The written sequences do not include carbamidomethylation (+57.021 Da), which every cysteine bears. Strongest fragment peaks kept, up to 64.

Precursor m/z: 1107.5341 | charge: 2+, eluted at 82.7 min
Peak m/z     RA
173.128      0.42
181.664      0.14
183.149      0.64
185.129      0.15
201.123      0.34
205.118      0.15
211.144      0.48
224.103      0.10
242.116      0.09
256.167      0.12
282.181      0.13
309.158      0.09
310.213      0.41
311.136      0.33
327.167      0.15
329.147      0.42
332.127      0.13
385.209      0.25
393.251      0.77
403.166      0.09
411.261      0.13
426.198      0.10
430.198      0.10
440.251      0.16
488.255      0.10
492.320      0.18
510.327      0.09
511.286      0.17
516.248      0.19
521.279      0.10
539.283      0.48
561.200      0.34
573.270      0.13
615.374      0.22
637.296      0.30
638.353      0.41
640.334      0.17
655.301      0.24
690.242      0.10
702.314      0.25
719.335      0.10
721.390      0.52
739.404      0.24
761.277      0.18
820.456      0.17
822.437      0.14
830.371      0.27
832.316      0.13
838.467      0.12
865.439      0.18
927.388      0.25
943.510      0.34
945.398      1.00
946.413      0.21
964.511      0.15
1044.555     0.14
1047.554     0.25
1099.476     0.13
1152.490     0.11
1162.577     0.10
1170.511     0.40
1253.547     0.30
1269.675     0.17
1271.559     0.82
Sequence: LAAEMGEQDPGATPSGSPIVTVS
Match confidence: almost certain
Chemical formula: C93H152N24O36S | Matched intensity: 49% | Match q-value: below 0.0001 | Protein's organism: Mycobacterium tuberculosis | Measured neutral mass: 2213.054 Da | Residues whose order the peaks leave open: L1-A2, P10-G11, P14-S17, P18-T21, V22-S23
Peak annotations:
b2 185.129
y2 205.118
internal PSG-18 224.103
internal PSG 242.116
b3 256.167
internal PIV 310.213
internal PGAT 327.167
internal PSGS 329.147
internal AEM 332.127
b4 385.209
internal AAEM 403.166
internal PIVT 411.261
internal PSGSP 426.198
a5 488.255
internal PIVTV 510.327
b5 516.248
internal PSGSPI 539.283
b6 573.270
y6 615.374
b7 702.314
b8 830.371
b9-18 927.388
y10 943.510
b9 945.398
y11 1044.555
b11 1099.476
b12-18 1152.490
b12 1170.511
b13-18 1253.547
y14 1269.675
b13 1271.559

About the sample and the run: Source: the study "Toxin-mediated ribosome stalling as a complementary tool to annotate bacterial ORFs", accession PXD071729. Source species: Mycobacterium tuberculosis H37Rv. Proteins were subjected to digestion with trypsin. The peptides were measured on Orbitrap Eclipse.